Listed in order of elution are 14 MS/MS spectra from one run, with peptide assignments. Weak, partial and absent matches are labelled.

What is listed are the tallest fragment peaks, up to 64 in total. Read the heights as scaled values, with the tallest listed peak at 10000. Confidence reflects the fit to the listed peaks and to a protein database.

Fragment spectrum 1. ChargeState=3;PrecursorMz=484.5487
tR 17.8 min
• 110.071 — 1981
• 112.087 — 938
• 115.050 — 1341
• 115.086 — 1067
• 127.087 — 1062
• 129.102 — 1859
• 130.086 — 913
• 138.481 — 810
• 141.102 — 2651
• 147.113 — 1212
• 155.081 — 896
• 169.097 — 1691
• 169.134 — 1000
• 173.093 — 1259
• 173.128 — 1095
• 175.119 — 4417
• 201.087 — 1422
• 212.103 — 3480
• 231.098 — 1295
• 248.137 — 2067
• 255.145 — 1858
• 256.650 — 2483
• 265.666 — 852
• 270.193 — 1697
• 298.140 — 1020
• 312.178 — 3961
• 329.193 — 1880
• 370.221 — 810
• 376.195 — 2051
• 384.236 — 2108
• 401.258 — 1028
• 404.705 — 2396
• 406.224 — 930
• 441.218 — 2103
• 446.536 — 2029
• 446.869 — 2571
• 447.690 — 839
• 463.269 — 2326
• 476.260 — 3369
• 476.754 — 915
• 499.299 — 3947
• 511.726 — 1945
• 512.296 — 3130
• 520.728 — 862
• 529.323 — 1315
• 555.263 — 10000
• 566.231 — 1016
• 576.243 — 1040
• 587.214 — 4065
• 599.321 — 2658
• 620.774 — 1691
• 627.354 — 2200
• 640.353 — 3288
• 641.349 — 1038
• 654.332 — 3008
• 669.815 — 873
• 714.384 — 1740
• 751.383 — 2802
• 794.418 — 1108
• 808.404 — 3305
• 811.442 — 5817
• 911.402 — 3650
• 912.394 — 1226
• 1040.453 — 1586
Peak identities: y4 (555.263); y1 (175.119); int(PAEECG) (587.214); y2 (312.178); y8 (911.402); b3 (212.103); y7 (808.404); y5 (654.332); y6 (751.383); y12+++ isotope (446.869); y7++ (404.705); y3 (441.218); y6++ (376.195); y12+++ (446.536); imm(H) (110.071); y9-H2O++ (511.726); y11++ (620.774); y9 (1040.453); b2 (115.050); y10-H2O++ (576.243); int(PAE) (298.140); imm(R-NH3) (112.087); y9++ (520.728); y8-NH3++ (447.690)
Assignment: GGPAEECGPVNEHR
Match confidence: near certain, 99%
Other contenders: -
Theoretical neutral mass: 1450.6259 Da
Error: -1.1 ppm

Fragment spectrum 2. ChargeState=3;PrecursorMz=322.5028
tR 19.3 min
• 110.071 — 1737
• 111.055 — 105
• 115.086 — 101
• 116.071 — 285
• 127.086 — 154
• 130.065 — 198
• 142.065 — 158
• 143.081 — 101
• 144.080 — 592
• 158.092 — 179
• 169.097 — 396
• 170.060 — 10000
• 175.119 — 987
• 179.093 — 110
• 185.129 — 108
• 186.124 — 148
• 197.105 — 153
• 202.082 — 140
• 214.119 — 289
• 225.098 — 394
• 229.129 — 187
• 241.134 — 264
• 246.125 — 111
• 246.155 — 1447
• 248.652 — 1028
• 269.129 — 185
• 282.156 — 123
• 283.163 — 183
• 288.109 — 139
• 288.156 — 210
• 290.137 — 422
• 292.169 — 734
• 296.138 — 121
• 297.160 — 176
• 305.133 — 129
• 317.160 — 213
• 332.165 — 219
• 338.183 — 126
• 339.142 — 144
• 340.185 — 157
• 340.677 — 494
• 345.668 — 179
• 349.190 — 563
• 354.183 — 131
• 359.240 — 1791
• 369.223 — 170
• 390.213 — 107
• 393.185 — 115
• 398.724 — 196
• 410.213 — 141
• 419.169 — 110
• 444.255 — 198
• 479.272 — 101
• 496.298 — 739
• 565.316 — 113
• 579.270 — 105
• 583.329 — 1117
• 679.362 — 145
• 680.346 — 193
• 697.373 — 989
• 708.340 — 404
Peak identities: -
Assignment: none found

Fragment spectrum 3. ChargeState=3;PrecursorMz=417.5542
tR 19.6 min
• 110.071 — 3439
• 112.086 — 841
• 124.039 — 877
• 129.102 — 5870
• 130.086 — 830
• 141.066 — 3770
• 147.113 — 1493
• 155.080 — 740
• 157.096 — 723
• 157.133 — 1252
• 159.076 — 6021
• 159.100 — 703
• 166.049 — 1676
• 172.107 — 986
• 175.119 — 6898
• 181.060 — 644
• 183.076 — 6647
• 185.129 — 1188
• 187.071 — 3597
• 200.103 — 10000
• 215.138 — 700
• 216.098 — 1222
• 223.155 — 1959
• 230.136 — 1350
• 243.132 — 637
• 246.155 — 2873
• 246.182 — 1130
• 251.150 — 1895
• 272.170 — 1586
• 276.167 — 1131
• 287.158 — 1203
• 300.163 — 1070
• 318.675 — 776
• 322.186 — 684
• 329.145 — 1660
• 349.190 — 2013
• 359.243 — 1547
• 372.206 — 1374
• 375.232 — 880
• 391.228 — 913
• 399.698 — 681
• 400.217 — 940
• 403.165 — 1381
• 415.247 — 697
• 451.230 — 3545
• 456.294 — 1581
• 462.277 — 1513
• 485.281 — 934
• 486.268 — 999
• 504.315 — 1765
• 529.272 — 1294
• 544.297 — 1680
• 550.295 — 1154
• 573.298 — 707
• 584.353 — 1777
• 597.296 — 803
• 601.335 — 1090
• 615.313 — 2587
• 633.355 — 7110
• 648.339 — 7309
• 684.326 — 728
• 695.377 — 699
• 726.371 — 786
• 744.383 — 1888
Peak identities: y1 (175.119); b4 (451.230); imm(H) (110.071); a2 (223.155); b2 (251.150); b5 (550.295); y2 (276.167); y4 (486.268); y3 (375.232); imm(R-NH3) (112.086); y5-NH3 (597.296); y6-NH3 (684.326); b3 (322.186)
Assignment: HIAEVSQE(-h2o)VTR
Match confidence: toss-up, 60%
Other contenders: HIAEVS(-h2o)QEVTR - long shot, 30%

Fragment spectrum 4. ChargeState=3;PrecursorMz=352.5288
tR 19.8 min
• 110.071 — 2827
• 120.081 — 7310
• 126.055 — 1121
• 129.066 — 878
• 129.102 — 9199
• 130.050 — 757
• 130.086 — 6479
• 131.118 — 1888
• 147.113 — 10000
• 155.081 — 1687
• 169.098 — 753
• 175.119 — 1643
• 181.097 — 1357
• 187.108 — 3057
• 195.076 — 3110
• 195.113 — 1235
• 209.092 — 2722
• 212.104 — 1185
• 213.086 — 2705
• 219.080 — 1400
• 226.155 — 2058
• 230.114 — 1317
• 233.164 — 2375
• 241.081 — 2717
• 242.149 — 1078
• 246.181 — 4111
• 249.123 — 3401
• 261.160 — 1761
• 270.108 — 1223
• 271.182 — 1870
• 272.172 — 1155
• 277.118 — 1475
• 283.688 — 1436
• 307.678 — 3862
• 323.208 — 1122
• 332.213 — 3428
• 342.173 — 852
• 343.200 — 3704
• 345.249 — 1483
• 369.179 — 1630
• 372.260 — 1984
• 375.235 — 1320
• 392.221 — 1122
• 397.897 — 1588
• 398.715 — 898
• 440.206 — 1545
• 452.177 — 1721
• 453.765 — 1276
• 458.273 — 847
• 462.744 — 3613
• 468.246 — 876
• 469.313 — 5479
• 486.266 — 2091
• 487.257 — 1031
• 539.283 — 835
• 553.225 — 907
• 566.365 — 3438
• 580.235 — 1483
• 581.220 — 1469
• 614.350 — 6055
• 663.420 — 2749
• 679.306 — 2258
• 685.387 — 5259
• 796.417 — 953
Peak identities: y1 (147.113); y1-H2O (129.102); y1-NH3 (130.086); y6 (614.350); y7 (685.387); y2 (246.181); y6++ (307.678); y7++ (343.200); y9-H2O++ (462.744); int(GT(-h2o)EV) (369.179); y3 (345.249); int(GT(-h2o)E) (270.108); int(AGT(-h2o)) (212.104); b2 (242.149); y8-H2O (796.417); y8-H2O++ (398.715)
Assignment: IQEAGT(-h2o)EVVK
Match confidence: likely, 65%
Other contenders: IQEAGTE(-h2o)VVK - long shot, 25%

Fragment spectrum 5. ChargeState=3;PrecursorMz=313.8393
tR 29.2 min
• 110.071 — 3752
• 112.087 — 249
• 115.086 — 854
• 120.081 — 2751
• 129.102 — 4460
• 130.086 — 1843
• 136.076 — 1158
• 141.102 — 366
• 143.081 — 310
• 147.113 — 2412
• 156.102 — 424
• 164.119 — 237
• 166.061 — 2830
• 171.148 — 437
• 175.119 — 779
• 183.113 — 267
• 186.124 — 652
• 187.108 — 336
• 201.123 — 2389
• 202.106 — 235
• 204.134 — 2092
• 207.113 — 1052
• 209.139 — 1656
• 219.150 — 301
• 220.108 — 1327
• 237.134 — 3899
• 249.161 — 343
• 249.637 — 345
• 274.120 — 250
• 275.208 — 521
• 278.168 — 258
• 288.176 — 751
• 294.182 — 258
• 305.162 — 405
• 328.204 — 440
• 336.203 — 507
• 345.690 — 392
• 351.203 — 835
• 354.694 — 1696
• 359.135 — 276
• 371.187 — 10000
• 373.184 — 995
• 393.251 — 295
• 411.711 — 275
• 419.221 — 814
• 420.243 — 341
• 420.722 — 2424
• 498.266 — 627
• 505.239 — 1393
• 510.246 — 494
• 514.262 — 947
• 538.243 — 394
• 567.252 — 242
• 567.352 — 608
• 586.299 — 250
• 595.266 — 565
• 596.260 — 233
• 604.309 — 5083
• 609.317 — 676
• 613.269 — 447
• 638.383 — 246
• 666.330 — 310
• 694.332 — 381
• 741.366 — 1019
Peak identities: y7++ (371.187); y6 (604.309); y1-H2O (129.102); int(VH) (237.134); imm(H) (110.071); imm(F) (120.081); y8++ (420.722); y1 (147.113); y2 (204.134); y1-NH3 (130.086); int(VH-CO) (209.139); y5 (505.239); y7 (741.366); y3 (351.203); y2-H2O (186.124); b3 (336.203); a2 (171.148); y2-NH3 (187.108); int(N(-nh3)GFG) (359.135); y6+++ (202.106)
Assignment: VVHVN(-nh3)GFGK
Match confidence: likely, 70%
Other contenders: -

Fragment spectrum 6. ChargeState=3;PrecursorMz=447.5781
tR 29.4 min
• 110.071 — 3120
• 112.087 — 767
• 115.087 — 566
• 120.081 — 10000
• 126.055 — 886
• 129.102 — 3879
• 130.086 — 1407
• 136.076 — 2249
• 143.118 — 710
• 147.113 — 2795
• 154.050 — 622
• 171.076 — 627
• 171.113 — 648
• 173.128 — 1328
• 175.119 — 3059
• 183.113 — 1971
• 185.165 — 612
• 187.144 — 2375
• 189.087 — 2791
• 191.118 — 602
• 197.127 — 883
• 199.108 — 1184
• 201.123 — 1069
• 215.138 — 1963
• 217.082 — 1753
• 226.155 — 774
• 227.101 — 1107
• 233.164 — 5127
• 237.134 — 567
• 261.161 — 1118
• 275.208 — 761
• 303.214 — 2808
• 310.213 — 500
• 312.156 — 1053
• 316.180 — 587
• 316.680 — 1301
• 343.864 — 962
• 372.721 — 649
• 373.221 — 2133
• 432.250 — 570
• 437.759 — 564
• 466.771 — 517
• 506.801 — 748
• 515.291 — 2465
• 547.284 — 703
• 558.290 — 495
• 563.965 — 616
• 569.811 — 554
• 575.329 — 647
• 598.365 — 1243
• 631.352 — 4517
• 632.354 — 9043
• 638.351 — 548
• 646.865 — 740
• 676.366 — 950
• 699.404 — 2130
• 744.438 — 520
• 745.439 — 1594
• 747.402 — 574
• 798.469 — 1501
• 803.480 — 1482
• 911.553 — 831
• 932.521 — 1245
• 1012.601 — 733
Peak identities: y1-H2O (129.102); y1 (147.113); y9++ (515.291); a2 (183.113); y7 (803.480); y1-NH3 (130.086); y8 (932.521); b3 (312.156); y9+++ (343.864); y2 (275.208)
Assignment: (pyro)-EVTPEGLQMVKK
Match confidence: long shot, 35%
Other contenders: -

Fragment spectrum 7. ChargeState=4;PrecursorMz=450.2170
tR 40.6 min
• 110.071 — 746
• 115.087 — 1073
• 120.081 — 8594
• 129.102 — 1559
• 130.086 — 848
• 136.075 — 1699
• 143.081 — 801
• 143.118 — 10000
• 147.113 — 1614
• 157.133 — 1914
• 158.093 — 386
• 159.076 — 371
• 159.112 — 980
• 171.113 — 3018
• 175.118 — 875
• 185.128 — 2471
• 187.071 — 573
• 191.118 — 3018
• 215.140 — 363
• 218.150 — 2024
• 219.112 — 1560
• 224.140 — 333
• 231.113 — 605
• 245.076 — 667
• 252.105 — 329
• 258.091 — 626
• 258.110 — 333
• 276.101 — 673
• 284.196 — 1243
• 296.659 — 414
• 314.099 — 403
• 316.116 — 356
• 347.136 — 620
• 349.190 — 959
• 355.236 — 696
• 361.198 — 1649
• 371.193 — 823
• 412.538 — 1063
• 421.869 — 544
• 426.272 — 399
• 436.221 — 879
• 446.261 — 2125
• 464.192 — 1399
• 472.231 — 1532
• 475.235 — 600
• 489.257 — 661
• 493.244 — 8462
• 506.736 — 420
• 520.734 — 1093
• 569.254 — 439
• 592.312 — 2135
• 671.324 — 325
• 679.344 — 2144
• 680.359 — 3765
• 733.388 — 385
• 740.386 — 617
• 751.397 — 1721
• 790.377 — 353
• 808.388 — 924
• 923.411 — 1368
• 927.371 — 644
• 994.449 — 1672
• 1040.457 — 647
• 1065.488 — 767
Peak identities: imm(F) (120.081); y2 (361.198); y3-NH3 (472.231); b7++ (464.192); b8++ (520.734); y1 (175.118); y6-NH3++ (371.193); imm(H) (110.071); y3 (489.257); b8 (1040.457); b7 (927.371); y6-H2O (740.386); a2 (231.113); b9++ (569.254); y1-NH3 (158.093)
Assignment: E(-h2o)FMDRHEIPTAQWR
Match confidence: long shot, 10%
Other contenders: EFMDRHE(-h2o)IPTAQWR - long shot, 10%; EFMD(-h2o)RHEIPTAQWR - long shot, 10%

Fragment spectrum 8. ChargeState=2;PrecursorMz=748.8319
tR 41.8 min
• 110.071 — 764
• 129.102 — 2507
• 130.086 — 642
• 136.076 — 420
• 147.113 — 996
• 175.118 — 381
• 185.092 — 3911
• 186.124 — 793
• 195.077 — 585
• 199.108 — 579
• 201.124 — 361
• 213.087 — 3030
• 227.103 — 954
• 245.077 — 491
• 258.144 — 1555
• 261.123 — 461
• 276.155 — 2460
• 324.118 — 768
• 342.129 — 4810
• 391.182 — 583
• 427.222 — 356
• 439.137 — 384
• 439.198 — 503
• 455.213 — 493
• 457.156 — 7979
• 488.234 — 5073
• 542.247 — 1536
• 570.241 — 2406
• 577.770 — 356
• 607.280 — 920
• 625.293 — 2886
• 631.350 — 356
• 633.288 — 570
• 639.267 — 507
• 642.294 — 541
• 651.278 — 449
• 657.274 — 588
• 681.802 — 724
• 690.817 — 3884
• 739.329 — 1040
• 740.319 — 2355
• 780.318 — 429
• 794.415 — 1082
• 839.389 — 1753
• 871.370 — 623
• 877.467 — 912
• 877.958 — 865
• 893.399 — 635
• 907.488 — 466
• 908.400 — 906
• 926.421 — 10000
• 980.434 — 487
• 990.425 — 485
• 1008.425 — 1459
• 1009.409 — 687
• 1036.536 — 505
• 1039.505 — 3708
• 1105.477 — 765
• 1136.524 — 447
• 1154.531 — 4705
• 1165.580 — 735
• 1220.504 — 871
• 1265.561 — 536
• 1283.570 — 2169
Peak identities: y4 (488.234); y1-H2O (129.102); y2 (276.155); parent-NH3++ (740.319); b2 (258.144); y1 (147.113); y7 (908.400); y1-NH3 (130.086)
Assignment: KEEMAKEM(diox)DPEK
Match confidence: likely, 75%
Other contenders: -

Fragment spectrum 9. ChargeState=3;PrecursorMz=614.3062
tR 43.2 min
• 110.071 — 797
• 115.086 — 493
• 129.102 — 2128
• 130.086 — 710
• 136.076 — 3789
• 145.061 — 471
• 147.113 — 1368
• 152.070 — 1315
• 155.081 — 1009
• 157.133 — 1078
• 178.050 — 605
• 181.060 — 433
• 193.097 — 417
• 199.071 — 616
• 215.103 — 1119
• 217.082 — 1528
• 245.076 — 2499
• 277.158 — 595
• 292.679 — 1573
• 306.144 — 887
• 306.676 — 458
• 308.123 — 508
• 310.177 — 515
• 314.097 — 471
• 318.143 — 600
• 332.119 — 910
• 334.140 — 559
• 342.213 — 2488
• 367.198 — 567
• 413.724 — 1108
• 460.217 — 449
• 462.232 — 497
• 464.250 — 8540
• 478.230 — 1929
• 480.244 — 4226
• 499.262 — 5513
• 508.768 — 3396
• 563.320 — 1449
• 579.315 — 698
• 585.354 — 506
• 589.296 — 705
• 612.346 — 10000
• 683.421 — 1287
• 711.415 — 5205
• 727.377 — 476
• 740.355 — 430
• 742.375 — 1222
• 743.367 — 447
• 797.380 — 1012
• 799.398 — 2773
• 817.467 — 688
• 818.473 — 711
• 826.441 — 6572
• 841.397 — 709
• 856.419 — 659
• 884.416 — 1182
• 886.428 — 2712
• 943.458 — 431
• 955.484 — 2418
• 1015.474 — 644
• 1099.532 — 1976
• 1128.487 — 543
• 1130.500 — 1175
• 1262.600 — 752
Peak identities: b6 (612.346); b8 (826.441); b5 (499.262); b7 (711.415); y4 (480.244); imm(Y) (136.076); y7 (799.398); y8 (886.428); int(DE) (245.076); b9 (955.484); y1-H2O (129.102); b11 (1099.532); int(ES) (217.082); y1 (147.113); a7 (683.421); y6 (742.375); y10 (1130.500); int(VD) (215.103); b8++ (413.724); b12 (1262.600); y1-NH3 (130.086); y5 (579.315); y9 (1015.474); int(ES-H2O) (199.071); y3 (367.198); int(P(ox)GY) (334.140); y2 (310.177); int(SGY) (308.123); y4-H2O (462.232); int(SG) (145.061); b6++ (306.676)
Assignment: AGRVDLVDESGYVP(ox)GYK
Match confidence: likely, 75%
Other contenders: -

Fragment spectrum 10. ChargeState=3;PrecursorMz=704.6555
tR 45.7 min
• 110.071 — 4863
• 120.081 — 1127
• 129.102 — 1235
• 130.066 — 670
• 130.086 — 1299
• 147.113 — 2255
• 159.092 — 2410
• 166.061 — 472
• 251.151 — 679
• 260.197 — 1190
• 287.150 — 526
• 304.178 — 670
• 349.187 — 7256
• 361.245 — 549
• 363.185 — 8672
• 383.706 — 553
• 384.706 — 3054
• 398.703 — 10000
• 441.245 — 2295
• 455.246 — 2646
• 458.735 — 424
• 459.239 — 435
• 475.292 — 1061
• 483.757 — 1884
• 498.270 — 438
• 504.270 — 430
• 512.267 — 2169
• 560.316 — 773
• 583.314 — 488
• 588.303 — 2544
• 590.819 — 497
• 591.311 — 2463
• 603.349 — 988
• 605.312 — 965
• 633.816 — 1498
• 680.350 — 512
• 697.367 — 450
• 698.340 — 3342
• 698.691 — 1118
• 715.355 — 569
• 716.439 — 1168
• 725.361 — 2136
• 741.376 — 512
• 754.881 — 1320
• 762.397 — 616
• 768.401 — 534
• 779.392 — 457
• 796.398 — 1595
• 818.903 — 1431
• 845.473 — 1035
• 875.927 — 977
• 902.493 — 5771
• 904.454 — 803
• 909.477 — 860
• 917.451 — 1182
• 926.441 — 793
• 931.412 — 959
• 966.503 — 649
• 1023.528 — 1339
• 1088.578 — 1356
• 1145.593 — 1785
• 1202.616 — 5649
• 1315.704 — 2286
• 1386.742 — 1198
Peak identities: -
Assignment: none found

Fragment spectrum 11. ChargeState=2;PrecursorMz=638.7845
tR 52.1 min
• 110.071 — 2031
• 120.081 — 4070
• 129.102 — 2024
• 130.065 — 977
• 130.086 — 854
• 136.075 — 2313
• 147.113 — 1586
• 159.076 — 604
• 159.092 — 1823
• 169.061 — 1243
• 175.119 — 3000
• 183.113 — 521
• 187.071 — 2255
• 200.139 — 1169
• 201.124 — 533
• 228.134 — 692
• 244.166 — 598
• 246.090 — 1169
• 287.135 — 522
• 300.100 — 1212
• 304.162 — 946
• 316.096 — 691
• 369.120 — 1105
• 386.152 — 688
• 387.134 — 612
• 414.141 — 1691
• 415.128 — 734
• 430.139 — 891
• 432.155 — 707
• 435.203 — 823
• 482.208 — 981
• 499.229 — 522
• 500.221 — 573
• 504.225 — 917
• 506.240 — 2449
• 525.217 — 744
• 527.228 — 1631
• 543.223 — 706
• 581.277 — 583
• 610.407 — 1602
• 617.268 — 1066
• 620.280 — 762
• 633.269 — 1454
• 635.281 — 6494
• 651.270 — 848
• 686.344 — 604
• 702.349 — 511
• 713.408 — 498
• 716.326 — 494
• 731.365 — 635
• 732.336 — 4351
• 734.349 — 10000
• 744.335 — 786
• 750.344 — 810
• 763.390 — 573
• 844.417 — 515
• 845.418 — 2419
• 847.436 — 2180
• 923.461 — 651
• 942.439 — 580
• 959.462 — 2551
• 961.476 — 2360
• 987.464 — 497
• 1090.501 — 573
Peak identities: -
Assignment: none found

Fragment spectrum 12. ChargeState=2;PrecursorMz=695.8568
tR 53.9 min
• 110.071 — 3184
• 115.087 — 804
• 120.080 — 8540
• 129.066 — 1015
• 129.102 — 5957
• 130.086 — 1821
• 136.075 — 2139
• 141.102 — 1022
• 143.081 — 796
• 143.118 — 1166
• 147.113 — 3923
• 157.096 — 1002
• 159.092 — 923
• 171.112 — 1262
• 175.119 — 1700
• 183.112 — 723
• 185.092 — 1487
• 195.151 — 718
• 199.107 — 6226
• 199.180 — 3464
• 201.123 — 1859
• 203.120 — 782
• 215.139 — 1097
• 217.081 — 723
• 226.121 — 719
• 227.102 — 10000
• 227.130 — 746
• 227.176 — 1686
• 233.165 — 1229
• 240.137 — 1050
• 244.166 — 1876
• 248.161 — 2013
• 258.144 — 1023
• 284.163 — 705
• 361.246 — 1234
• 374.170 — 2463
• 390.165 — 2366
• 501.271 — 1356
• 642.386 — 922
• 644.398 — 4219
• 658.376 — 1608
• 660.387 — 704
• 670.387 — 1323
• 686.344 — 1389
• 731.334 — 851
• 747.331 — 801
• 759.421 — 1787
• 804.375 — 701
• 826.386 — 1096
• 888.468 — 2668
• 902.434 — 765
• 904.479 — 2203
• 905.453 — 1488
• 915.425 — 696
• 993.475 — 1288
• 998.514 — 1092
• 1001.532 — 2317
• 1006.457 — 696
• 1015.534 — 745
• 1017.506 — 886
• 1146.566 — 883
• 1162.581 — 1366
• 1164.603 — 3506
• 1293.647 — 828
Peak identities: -
Assignment: unidentified

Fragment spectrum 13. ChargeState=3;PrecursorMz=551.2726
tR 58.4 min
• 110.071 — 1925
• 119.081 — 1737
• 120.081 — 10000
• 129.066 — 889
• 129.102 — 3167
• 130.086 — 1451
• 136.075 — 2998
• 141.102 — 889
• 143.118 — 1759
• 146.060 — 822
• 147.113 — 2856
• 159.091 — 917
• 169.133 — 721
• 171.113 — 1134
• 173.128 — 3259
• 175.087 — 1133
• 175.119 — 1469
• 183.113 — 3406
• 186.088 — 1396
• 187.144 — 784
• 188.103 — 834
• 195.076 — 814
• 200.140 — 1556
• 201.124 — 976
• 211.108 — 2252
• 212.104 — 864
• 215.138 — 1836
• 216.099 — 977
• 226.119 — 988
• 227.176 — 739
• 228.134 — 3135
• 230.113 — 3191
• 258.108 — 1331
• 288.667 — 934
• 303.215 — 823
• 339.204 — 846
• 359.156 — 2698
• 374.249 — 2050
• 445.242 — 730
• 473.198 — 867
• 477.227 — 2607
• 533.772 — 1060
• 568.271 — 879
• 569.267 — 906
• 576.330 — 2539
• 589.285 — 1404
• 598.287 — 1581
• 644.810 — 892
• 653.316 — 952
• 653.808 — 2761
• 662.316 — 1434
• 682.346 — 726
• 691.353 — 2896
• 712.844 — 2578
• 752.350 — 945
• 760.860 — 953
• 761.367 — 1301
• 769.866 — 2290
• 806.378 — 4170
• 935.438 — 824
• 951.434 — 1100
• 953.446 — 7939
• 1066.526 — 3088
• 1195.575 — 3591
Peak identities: imm(F) (120.081); y7 (953.446); y6 (806.378); y9 (1195.575); int(TQ) (230.113); y1-H2O (129.102); b2 (228.134); y8 (1066.526); y5 (691.353); y1 (147.113); y10-NH3++ (653.808); int(TQE) (359.156); y7++ (477.227); y11++ (712.844); y4 (576.330); y12++ (769.866); b2-NH3 (211.108); y3 (374.249); y9++ (598.287); a2 (200.140); y1-NH3 (130.086); y10++ (662.316); y9-H2O++ (589.285); int(QE) (258.108); y12-H2O++ isotope (761.367); y8++ (533.772); int(NT) (216.099); y12-H2O++ (760.860); y10-H2O++ (653.316); y4++ (288.667); imm(W) (159.091); b5-H2O (568.271); int(NTQE) (473.198); int(TQ-H2O) (212.104); int(NT-CO) (188.103); y7-H2O (935.438); y2 (303.215); b6-NH3 (682.346)
Assignment: LNTQEIFDDW(ox)ARK
Match confidence: very likely, 90%
Other contenders: -
Theoretical neutral mass: 1650.8002 Da
Error: -2.5 ppm

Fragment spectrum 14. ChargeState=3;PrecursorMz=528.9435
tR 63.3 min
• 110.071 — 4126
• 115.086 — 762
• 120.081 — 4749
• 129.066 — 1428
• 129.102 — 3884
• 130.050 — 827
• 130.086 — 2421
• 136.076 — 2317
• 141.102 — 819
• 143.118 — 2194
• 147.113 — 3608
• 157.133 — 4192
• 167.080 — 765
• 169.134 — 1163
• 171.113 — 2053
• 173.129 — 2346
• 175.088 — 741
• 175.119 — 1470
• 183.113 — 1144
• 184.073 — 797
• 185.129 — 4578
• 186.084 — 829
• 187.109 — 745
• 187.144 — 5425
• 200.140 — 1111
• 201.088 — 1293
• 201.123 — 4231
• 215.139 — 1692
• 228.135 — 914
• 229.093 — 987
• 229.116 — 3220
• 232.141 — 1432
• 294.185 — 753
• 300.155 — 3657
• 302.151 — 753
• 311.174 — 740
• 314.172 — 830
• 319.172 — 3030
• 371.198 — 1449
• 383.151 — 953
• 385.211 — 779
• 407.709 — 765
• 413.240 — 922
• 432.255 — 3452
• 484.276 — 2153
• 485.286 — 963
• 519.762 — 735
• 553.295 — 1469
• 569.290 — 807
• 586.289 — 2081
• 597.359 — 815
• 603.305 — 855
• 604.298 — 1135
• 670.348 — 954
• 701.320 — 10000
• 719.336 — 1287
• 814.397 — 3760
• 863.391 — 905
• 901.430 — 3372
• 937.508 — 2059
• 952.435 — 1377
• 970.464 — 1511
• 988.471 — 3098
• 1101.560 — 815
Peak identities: -
Assignment: unidentified

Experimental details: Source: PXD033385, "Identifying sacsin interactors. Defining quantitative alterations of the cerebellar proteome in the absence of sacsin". The study's record names Homo sapiens and Mus musculus. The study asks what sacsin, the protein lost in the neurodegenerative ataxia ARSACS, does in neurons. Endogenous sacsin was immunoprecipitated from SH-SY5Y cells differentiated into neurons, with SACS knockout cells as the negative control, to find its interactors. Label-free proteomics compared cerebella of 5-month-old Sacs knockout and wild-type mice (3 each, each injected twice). Conditions of this sample: strain: C57BL/6; material: cerebellum; genotype: wild type; extract: whole tissue lysate (8 M urea); method: Orbitrap Exploris 480. Enzyme used for proteolysis: trypsin. Fragmentation technique: HCD.